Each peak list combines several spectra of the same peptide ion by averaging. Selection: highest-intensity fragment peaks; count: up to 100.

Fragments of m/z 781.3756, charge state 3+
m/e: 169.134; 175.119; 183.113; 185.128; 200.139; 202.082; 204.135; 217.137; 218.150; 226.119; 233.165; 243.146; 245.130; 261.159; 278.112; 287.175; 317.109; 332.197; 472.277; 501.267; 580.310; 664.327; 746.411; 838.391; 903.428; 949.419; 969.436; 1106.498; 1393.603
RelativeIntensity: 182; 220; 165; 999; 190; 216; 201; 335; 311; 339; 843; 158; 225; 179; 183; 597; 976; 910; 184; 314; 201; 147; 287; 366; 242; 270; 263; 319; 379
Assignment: IAFIGGLNYSAEHMSSYGPEAK, probability 0.90
Modified residues: none; Intensity explained: 56%; Bond coverage: 10 of 21; Taxon: Escherichia coli
Assigned peaks:
ion	m/z
b2	185.128
y2-18	200.139
y2	218.150
FI-28 internal	233.165
FI internal	261.159
NY internal	278.112
b3	332.197
y5	501.267
y6	664.327
y8	838.391
y18(2+)	949.419
y9	969.436
y10	1106.498
y13	1393.603

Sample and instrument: The sample was prepared from Escherichia coli. Dissociation method: HCD.